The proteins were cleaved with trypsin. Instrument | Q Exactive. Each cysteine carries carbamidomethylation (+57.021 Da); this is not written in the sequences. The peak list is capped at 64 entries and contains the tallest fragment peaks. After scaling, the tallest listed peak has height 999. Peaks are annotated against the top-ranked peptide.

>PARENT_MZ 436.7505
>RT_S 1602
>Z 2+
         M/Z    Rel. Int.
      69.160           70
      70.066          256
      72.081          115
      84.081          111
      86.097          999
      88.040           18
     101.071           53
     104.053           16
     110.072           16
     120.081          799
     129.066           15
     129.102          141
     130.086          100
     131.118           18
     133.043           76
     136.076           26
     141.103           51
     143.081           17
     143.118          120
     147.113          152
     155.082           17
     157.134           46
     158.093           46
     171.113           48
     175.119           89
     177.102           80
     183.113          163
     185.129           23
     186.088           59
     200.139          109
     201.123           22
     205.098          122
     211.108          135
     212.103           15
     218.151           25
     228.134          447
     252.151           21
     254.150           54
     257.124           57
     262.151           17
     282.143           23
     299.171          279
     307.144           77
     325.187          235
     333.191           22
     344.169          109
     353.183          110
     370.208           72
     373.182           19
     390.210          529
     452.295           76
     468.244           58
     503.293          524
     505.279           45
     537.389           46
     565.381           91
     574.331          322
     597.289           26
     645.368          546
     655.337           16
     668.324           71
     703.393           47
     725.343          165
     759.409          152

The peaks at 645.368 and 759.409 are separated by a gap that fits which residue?
A gap of 114.041 fits asparagine (N), residue mass 114.043.

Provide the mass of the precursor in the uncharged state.
The calculation (m/z − 1.00728) × 2 returns 871.486 Da.

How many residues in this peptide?
It has 9 residues.

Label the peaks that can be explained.
175.12: y1 +R, 262.15: y2 +S, 333.19: y3 +A, 390.21: y4 +G, 503.29: y5 +I, 252.15: y5++, 574.33: y6 +A, 645.37: y7 +A, 759.41: y8 +N, 228.13: b2 +LN, 299.17: b3 +A, 370.21: b4 +A, 158.09: y1-NH3, 373.18: y4-NH3, 211.11: b2-NH3, 282.14: b3-NH3, 353.18: b4-NH3, 200.14: a2, 101.07: internal GA-CO, 129.07: internal GA, 143.08: internal AA, 143.12: internal IG-CO, 157.13: internal AI-CO, 171.11: internal IG, 185.13: internal AI, 186.09: internal NA, 257.12: internal NAA, 86.10: imm(L/I)

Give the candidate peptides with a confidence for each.
LNAAIGASR - 99%

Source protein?
Electron transfer flavoprotein subunit alpha (etfA, A0A9W6LQ45, Methylocystis echinoides), residues 220 to 228; it is shared, with other genes numbering 2.